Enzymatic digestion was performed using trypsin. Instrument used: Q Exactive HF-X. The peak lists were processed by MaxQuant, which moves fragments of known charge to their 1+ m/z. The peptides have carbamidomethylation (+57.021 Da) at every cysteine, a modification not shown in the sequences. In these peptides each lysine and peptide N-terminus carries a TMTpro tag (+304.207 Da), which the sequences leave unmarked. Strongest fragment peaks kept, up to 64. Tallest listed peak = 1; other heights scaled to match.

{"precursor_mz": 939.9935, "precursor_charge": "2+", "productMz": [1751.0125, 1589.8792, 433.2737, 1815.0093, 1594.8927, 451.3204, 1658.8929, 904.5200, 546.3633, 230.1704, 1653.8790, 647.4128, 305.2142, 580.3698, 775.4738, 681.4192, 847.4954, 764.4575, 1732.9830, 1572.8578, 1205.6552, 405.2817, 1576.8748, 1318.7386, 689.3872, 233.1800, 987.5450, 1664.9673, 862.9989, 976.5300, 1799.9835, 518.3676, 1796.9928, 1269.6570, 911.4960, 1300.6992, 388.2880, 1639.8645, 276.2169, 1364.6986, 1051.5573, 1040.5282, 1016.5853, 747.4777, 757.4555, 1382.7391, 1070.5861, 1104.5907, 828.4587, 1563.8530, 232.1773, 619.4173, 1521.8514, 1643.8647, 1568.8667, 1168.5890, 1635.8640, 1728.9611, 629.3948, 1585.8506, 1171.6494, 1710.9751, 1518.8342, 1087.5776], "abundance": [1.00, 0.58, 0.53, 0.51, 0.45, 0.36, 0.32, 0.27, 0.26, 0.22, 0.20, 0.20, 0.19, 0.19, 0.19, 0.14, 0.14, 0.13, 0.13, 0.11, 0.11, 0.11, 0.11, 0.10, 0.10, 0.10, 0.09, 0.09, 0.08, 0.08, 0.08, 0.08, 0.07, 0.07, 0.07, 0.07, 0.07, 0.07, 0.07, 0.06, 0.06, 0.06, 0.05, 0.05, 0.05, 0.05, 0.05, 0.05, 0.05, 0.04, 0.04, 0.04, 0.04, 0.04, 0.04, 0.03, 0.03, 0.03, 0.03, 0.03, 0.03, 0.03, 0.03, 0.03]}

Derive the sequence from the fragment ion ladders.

The precursor sits at m/z 939.9935 with charge 2+, so the neutral mass is 1877.972 Da.

y series, reading in from the C-terminus, initial value water plus a proton (19.018):
y1 451.3204: +432.3026 = K(+304.21)
y2 580.3698: +129.0494 = E
y3 681.4192: +101.0494 = T
y4 828.4587: +147.0395 = M(+15.99)
From the final y ion to the whole peptide (MH+): 1050.52 = a gap of unknown composition

Stepping through the b ions from the N-terminus, beginning from a proton (1.007):
b1 433.2737: +432.2664 = Q with the terminal +304.21
b2 546.3633: +113.0896 = L/I
b3 647.4128: +101.0495 = T
b4 775.4738: +128.0610 = Q
b5 904.5200: +129.0462 = E
b6 1051.5573: +147.0373 = M(+15.99)

The sequence assigned to this spectrum is QLTQEM[Oxidation]M[Oxidation]TEK, and its computed mass is 1877.972 Da. These steps cannot tell L from I.

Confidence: very high
Interpreted peaks: a(1) (405.2817), b(1) (433.2737), y(1) (451.3204), a(2) (518.3676), b(2) (546.3633), y(2) (580.3698), a(3) (619.4173), b(3)-H2O (629.3948), b(3) (647.4128), y(3) (681.4192), a(4) (747.4777), b(4)-H2O (757.4555), y(4)-CH4SO (764.4575), b(4) (775.4738), y(4) (828.4587), b(5) (904.5200), y(5)-CH4SO (911.4960), b(6) (1051.5573), y(9)-CH4SO (1382.7391)